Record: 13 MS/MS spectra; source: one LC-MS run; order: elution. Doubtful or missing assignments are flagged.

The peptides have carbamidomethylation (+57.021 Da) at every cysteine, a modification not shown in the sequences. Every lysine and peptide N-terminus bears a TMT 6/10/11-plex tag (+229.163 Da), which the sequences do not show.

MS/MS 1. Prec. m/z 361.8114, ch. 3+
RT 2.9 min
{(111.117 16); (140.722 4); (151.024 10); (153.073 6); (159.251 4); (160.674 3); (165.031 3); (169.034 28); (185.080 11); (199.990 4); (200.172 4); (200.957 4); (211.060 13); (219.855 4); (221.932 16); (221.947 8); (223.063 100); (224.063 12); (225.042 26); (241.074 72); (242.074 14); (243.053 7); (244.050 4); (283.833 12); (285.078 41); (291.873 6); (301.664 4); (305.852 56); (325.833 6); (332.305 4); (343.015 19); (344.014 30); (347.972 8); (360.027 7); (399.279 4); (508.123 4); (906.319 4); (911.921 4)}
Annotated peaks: no ion series assigned
Candidates, best first: unassigned
Measured neutral mass: 1082.412 Da

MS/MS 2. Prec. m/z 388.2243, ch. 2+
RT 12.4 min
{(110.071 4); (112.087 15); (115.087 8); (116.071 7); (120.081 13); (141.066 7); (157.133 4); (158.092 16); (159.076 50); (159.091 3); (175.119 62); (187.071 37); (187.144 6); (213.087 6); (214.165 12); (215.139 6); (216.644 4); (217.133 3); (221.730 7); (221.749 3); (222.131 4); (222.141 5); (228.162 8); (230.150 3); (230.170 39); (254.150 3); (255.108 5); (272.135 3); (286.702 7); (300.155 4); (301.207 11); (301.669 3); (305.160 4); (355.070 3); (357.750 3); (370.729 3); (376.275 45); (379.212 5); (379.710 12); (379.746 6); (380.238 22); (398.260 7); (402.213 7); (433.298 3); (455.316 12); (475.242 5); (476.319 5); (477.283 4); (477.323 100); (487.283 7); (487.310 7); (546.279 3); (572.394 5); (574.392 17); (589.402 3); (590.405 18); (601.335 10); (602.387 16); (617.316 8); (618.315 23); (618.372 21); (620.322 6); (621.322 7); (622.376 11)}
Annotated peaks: no ion series assigned
Candidates, best first: no confident match
Measured neutral mass: 774.434 Da

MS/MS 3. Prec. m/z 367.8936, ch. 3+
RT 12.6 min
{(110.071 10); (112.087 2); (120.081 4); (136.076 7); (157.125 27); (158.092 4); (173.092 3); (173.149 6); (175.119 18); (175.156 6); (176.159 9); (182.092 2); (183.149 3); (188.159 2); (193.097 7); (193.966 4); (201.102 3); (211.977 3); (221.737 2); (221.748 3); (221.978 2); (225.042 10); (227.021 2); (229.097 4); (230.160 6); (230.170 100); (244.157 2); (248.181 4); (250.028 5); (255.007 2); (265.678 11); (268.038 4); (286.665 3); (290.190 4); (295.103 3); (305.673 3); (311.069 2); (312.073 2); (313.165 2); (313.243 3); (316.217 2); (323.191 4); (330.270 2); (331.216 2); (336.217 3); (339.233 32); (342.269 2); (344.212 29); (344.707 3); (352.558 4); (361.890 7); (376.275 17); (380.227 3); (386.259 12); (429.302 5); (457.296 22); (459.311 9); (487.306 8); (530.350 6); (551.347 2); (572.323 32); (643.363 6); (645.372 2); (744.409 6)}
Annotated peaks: no ion series assigned
Candidates, best first: no confident match
Measured neutral mass: 1100.659 Da

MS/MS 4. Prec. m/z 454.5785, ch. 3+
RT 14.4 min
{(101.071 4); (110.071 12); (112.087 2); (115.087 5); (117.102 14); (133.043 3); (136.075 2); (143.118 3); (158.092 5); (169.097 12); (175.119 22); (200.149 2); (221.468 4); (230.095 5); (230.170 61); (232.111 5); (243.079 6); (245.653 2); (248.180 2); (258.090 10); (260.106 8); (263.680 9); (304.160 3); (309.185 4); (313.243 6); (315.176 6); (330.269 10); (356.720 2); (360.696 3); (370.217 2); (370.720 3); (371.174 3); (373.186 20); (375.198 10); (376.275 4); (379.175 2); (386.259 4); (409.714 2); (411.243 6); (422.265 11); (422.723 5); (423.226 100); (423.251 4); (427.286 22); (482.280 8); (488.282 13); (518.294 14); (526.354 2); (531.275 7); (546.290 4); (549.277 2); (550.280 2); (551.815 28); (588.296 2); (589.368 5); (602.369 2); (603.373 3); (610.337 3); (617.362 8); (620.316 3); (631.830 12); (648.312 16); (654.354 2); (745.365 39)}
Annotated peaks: no ion series assigned
Candidates, best first: no reliable match
Measured neutral mass: 1360.714 Da

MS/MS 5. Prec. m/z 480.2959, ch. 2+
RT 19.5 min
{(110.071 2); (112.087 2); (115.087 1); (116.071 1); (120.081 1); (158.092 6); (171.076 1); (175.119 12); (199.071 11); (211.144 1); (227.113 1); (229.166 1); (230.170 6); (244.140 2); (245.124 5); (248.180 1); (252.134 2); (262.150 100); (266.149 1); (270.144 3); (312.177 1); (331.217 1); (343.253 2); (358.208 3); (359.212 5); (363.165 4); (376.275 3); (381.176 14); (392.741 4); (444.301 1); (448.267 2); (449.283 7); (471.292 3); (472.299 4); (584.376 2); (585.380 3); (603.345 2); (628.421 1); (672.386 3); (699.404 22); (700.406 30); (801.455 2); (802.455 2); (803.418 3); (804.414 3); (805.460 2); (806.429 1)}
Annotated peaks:
* 112.087 = Imm-R-NH3
* 158.092 = y1-NH3+
* 175.119 = y1+
* 230.170 = intact tag
* 471.292 = p-H2O++
* 672.386 = b6+
Candidates, best first:
1. GASLGGIR (tentative)
Measured neutral mass: 958.577 Da

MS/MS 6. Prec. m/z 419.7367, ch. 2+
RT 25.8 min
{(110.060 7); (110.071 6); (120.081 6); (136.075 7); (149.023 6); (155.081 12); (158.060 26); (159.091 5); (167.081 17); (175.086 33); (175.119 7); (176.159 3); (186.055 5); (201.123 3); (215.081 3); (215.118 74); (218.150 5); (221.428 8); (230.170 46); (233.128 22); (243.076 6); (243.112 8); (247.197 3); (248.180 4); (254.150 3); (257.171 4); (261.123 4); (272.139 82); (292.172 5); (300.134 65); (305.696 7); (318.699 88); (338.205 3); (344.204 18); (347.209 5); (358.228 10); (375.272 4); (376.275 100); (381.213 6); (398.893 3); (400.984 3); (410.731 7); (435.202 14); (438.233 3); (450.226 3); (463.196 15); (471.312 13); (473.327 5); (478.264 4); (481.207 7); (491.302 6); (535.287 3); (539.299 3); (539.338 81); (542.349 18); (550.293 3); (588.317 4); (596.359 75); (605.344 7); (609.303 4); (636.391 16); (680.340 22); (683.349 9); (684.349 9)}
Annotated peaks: no ion series assigned
Candidates, best first: unassigned
Measured neutral mass: 837.459 Da

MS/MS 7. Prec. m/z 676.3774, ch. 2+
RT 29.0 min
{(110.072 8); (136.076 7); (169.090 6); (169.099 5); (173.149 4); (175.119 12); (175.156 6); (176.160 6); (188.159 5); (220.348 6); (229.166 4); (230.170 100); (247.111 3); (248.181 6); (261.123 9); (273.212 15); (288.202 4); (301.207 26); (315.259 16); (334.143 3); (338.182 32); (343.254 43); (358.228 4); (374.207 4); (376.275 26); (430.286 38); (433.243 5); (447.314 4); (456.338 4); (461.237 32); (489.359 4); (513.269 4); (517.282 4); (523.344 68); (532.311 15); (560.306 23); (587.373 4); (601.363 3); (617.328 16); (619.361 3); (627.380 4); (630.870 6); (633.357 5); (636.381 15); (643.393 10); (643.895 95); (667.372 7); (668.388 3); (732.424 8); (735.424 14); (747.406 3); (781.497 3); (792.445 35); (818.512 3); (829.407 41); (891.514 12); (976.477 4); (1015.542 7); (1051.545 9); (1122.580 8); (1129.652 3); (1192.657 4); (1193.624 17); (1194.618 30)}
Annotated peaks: no ion series assigned
Candidates, best first: none found
Measured neutral mass: 1350.740 Da

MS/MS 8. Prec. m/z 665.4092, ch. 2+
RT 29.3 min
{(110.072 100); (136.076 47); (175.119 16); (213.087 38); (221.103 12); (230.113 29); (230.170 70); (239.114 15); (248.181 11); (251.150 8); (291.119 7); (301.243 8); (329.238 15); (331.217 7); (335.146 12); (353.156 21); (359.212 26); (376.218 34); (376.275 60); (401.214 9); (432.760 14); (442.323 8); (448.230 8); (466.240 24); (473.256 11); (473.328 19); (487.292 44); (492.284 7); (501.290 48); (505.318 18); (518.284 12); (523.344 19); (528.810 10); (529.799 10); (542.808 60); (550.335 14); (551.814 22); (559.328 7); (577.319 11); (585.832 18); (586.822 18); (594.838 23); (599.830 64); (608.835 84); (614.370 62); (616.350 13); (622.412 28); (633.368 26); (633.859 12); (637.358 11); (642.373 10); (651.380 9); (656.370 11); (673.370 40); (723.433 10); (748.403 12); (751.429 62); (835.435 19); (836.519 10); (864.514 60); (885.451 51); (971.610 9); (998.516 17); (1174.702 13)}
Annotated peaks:
* 230.170 = intact tag
* 376.275 = y1+
* 473.256 = b2+
* 473.328 = y2+
* 673.370 = b4+
Candidates, best first:
1. QDLSIAPK (doubtful)
Measured neutral mass: 1328.804 Da
Likely also present: ELSNPDIYSDQEK, 3+, precursor 666.01. Ions: y2+ 505.318, b3+ 559.328, y4+ 748.403, y5+ 835.435, b6+ 885.451

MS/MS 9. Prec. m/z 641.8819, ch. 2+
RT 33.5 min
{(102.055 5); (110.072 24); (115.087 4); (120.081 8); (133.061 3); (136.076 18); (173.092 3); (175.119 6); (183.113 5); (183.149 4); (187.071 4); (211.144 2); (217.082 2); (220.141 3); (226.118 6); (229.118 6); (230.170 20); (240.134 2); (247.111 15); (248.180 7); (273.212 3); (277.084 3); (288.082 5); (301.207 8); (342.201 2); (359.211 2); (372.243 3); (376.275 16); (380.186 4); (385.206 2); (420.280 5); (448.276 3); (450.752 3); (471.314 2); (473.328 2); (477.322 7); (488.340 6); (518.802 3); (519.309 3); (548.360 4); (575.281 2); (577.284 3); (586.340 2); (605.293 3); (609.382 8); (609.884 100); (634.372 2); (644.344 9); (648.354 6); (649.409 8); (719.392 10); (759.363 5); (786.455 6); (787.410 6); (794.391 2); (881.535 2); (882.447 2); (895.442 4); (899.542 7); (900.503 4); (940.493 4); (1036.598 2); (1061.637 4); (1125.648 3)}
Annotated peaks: no ion series assigned
Candidates, best first: unidentified
Measured neutral mass: 1281.749 Da

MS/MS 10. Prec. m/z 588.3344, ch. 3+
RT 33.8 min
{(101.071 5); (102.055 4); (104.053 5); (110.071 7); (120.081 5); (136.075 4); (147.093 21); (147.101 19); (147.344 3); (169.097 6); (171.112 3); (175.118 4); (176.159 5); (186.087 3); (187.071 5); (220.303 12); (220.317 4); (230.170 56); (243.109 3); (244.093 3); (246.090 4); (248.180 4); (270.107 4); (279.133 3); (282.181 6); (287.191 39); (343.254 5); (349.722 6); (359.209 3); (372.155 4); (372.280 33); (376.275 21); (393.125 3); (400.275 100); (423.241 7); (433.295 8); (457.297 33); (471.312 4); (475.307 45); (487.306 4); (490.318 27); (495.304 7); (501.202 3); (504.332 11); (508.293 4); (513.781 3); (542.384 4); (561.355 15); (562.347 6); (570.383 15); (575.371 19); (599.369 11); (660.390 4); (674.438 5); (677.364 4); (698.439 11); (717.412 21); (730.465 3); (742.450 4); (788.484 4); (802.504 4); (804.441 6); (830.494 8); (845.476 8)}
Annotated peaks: no ion series assigned
Candidates, best first: not identified
Measured neutral mass: 1761.981 Da

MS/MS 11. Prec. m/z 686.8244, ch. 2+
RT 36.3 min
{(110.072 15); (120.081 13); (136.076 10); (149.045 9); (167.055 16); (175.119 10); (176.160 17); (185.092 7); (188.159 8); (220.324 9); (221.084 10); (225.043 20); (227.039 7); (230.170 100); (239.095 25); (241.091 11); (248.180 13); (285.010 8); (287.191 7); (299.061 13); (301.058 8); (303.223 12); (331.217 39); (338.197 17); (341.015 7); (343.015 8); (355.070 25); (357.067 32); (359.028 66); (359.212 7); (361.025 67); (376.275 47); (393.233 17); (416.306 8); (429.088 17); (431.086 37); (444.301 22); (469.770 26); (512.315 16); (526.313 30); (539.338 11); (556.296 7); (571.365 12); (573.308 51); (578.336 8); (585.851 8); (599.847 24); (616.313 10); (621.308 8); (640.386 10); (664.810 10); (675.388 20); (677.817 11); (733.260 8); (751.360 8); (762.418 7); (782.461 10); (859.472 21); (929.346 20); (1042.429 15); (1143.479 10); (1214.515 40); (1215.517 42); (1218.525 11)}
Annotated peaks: no ion series assigned
Candidates, best first: unknown
Measured neutral mass: 1371.634 Da

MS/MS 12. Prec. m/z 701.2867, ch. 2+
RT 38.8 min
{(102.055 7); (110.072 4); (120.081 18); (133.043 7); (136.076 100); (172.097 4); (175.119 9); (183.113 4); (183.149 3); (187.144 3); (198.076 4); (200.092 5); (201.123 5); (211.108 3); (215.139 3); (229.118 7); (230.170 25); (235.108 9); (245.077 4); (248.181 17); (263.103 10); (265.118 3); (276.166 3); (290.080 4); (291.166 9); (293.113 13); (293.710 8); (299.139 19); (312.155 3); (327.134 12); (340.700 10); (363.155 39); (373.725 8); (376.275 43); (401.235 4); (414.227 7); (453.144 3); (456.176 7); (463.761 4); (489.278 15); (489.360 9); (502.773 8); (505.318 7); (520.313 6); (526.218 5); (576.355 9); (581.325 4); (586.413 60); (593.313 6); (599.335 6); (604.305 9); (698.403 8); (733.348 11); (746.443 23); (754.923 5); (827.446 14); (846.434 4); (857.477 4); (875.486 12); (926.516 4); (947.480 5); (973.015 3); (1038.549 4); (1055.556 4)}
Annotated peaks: no ion series assigned
Candidates, best first: unidentified
Measured neutral mass: 1400.559 Da

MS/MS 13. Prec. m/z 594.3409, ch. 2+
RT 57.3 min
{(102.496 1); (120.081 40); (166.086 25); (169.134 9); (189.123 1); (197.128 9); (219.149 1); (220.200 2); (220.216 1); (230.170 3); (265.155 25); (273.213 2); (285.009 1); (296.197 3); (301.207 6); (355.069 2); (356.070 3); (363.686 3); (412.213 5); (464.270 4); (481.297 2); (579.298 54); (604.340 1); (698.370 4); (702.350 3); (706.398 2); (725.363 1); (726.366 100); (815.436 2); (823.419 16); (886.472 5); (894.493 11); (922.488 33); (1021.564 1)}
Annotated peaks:
* 189.123 = y2+
* 230.170 = intact tag
* 702.350 = b4+
* 815.436 = b5+
* 886.472 = b6+
Candidates, best first:
1. EDDILAIIG (leaning)
Measured neutral mass: 1186.667 Da

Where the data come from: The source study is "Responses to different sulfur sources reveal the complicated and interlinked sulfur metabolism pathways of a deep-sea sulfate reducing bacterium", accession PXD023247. Sample origin: Oceanidesulfovibrio marinus. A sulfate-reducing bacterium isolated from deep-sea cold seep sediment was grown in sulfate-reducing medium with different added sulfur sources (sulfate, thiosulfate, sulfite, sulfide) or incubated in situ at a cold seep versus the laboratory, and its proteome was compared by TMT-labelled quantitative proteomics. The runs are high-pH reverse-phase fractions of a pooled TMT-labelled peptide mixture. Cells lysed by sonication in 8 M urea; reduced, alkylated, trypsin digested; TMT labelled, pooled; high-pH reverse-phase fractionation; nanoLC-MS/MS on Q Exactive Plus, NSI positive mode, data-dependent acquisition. Conditions of this sample: run type: fraction series; strain: CS1; material: cells. Protease for the digest: trypsin. Acquisition details: instrument Q Exactive Plus, fragmentation HCD.